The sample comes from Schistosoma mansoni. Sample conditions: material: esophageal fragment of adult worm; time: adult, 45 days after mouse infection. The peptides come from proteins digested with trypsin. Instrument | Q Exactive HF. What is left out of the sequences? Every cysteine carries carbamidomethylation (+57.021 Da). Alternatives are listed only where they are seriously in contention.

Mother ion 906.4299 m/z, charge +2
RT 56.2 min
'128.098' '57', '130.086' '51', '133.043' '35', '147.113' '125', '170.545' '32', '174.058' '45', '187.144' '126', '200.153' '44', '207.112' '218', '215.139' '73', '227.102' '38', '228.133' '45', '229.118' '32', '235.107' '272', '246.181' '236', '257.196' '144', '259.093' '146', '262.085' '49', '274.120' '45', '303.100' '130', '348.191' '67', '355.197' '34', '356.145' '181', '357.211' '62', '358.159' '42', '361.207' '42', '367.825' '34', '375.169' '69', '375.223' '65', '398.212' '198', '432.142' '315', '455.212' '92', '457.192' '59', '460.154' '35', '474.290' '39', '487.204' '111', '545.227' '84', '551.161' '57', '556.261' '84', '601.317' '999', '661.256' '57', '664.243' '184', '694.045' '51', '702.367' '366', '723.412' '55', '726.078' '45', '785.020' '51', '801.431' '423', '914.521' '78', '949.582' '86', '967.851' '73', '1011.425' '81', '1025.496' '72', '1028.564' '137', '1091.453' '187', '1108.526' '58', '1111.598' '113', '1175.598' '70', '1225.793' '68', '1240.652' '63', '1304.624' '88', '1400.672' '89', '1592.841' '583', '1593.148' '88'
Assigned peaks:
130.086 y1-NH3
133.043 Imm-C(cam)
147.113 y1
207.112 a2
227.102 internal-PE
228.133 internal-NI
229.118 internal-EV
235.107 b2
246.181 y2
259.093 internal-EE
262.085 internal-M[Oxidation]N
274.120 internal-LC
348.191 b3
356.145 internal-PEE
357.211 y3-H2O
358.159 internal-EEV
375.169 internal-M[Oxidation]NI
375.223 y3
455.212 internal-PEEV
457.192 internal-TPEE
551.161 internal-CEM[Oxidation]N
601.317 y5
702.367 y6
801.431 y7
914.521 y8
1011.425 b8
1028.564 y9
1111.598 y10-CH4SO
1175.598 y10
1304.624 y11
1400.672 y12-CH4SO
Top hit: SFLCEM[Oxidation]NIVTPEEVK
Confidence: secure, 99%
Calculated monoisotopic mass: 1810.8481 Da | Explained intensity: 57% | Cleavages seen: 12 of 14 | From protein: Translation factor sui1, putative (G4LUB6) | Protein positions: 89-103 | Order not fixed by the main ion series: S1-F2, P11-E12